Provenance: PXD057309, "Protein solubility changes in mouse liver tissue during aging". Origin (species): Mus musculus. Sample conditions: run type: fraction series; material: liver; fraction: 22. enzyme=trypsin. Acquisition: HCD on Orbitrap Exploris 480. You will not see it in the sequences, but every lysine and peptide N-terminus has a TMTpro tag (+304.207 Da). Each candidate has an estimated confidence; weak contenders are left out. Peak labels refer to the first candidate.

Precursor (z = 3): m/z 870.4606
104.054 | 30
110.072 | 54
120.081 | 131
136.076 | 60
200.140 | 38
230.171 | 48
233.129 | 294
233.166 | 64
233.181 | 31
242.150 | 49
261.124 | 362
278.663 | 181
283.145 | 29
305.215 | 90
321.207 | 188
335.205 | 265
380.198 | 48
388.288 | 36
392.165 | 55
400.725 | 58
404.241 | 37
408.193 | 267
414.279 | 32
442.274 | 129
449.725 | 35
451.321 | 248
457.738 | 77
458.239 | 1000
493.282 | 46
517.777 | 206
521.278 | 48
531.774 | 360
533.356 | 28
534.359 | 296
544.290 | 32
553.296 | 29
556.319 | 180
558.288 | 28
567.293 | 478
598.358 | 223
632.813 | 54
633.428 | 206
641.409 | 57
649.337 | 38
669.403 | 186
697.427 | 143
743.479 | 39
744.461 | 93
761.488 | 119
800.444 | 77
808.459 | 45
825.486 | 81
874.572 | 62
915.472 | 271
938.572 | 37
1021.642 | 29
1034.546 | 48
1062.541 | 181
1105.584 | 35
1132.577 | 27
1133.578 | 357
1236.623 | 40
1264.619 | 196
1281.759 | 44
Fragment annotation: y1 at 451.32, y2 at 598.36, y3 at 697.43, y4 at 825.49, y5 at 938.57, b1 at 442.27, b2 at 556.32, b2^2+ at 278.66, b3 at 669.40, b3^2+ at 335.21, b4 at 800.44, b4^2+ at 400.73, b5 at 915.47, b5^2+ at 458.24, b6 at 1062.54, b6^2+ at 531.77, b7 at 1133.58, b7^2+ at 567.29, b8 at 1264.62, b8^2+ at 632.81, y2-CH4SO at 534.36, y3-CH4SO at 633.43, y4-CH4SO at 761.49, y4-NH3 at 808.46, y5-CH4SO at 874.57, y6-CH4SO at 1021.64, y8-CH4SO at 1281.76, b5-NH3^2+ at 449.73, b7-H2O^2+ at 558.29, a1 at 414.28, a3 at 641.41, a6 at 1034.55, a7 at 1105.58, a8 at 1236.62, internal PY-CO at 233.13, internal IQ at 242.15, internal PY at 261.12, internal MPY at 392.17, internal PYF at 408.19, internal PYFI at 521.28, internal PYFIQ at 649.34, imm(M) at 104.05, imm(H) at 110.07, imm(F) at 120.08, imm(Y) at 136.08, cleaved tag at 305.22
Possible peptides:
#1 HNIMDFAMPYFIQVM(ox)K, 0.99
Mods: oxidation on M15
Precursor error: +3.8 ppm
Intensity explained: 87%
Bonds covered: 13 of 15
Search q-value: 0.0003
Stretches of unproven order: P9-F11